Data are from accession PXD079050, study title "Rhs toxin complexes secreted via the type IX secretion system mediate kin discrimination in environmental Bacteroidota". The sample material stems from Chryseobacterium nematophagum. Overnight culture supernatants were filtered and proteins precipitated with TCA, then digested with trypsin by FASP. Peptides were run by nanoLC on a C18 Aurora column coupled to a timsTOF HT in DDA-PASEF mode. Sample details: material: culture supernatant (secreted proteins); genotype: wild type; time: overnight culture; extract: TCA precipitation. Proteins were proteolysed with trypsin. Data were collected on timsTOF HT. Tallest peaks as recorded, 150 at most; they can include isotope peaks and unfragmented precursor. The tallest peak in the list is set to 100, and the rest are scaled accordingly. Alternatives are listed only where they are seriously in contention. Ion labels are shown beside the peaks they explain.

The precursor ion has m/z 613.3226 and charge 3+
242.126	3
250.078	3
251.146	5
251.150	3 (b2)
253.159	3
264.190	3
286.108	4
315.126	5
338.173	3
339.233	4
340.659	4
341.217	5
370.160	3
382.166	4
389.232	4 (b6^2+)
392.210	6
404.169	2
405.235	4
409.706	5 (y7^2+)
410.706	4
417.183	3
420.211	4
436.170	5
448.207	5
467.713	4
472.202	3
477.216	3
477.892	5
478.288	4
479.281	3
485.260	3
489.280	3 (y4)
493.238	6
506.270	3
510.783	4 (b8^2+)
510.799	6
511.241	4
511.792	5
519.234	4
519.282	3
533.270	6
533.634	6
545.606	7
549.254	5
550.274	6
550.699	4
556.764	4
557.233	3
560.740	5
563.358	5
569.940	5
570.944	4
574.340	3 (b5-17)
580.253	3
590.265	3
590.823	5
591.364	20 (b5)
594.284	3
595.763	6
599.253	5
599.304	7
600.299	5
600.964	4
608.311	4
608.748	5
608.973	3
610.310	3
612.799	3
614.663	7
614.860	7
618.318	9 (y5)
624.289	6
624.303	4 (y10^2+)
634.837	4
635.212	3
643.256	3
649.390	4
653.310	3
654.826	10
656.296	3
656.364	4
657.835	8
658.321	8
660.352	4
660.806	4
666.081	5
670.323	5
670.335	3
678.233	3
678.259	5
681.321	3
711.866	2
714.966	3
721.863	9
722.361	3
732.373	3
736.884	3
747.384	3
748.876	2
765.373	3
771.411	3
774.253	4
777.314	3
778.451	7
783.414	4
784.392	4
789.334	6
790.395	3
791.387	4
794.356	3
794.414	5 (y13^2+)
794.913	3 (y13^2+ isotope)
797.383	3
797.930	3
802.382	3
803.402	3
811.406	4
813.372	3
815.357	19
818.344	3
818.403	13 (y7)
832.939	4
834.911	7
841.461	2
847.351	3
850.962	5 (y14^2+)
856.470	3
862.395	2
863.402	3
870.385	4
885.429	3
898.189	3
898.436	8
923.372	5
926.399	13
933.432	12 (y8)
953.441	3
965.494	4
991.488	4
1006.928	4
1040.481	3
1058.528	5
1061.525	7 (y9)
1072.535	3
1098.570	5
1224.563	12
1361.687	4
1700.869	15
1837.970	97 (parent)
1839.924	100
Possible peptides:
1. HIVQIWKDAEEKGER | 90%
PTMs: none | Molecular formula: C81H128N24O25 | Calculated monoisotopic mass: 1836.9482 Da | Protein match: Deoxyhypusine synthase (D1632_16825, A0A3M7L6Z5) | Position in protein: 129-143 | Organism: Chryseobacterium nematophagum | Observed mass: 1836.946 Da | Order taken from the database: V3-I5, A9-E10, K12-R15